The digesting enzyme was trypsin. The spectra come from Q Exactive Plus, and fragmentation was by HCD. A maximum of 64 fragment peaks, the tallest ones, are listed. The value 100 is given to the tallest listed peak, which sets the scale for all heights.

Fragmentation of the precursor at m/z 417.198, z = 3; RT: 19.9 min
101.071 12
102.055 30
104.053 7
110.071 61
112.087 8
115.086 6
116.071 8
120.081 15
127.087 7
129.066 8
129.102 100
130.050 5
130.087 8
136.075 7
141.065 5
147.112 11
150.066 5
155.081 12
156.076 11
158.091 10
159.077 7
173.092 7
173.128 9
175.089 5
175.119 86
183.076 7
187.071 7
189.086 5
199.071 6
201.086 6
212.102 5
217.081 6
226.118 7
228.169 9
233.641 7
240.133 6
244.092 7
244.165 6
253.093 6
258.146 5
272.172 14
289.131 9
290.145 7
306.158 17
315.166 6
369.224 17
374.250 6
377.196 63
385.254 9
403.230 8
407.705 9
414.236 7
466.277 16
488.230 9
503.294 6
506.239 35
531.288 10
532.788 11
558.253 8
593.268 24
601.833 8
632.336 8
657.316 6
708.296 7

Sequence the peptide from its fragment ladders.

The neutral mass is 1248.572 Da for the 3+ precursor at m/z 417.198.

y series (read from the C-terminus; start 19.018, water plus a proton):
y1 175.119: +156.101 = R
y2 306.158: +131.039 = M
y3 377.196: +71.038 = A
y4 506.239: +129.043 = E
y5 593.268: +87.029 = S
y6 708.296: +115.028 = D
MH+ - last y ion: 541.28 = a gap that this step does not resolve

The b ions, taken from the N-terminus, build up from a proton (1.007):
b2 228.169: +227.162 = a gap consistent with K + V
b 414.236: +186.067 = a gap consistent with W, or A + D, or E + G
b 657.316: +243.080 = a gap consistent with D + Q, or E + N

b 414.236 plus y 708.296 differs from the neutral mass plus two protons by 128.05 = Q

The steps fix [gap 227.162][gap 186.067]QDSEAMR, where a mass stands for residues that they leave open.

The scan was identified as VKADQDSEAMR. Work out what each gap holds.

- VK: calculated 227.163, observed 227.162
- AD: calculated 186.064, observed 186.067
Calculated mass 1248.577 Da; observed 1248.572 Da.

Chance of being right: 98%
Peak labels: 101.071: imm. Q, 102.055: imm. E, 104.053: imm. M, 112.087: imm. R-NH3, 158.091: y1-NH3, 175.119: y1, 228.169: b2, 289.131: y2-NH3, 306.158: y2, 315.166: internal-KAD, 377.196: y3, 414.236: b4, 488.230: y4-H2O, 506.239: y4, 593.268: y5, 657.316: b6, 708.296: y6